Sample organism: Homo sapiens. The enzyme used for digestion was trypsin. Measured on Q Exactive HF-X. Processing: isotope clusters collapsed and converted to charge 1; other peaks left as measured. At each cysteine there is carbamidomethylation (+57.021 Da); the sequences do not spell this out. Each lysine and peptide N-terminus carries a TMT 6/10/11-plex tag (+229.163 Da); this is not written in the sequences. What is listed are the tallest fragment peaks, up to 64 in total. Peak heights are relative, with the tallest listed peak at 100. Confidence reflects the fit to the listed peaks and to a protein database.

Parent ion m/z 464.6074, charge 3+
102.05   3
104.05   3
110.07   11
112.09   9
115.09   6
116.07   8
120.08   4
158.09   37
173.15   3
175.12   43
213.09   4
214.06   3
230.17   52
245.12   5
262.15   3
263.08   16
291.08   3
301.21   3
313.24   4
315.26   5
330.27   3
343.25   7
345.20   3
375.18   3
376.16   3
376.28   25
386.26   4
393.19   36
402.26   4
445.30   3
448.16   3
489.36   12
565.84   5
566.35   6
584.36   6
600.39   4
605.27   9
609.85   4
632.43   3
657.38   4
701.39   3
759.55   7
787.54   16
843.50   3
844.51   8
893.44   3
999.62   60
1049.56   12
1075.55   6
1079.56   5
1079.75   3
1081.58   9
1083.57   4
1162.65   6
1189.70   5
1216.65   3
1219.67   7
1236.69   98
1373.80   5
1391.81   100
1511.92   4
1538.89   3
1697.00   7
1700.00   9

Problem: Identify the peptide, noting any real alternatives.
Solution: ISKPDMSR
Match confidence: 0.99
Alternatives: -

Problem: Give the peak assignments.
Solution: immonium M (104.05), immonium R-NH3 (112.09), y1-NH3 (158.09), y1 (175.12), cleaved tag (230.17), y2-NH3 (245.12), y2 (262.15), a1 (315.26), b1 (343.25), y3-H2O (375.18), y3-NH3 (376.16), y3 (393.19), b6++ (565.84), y5 (605.27), int SKPD (657.38), a3 (759.55), b3 (787.54), b5 (999.62), y7 (1049.56), parent (1391.81)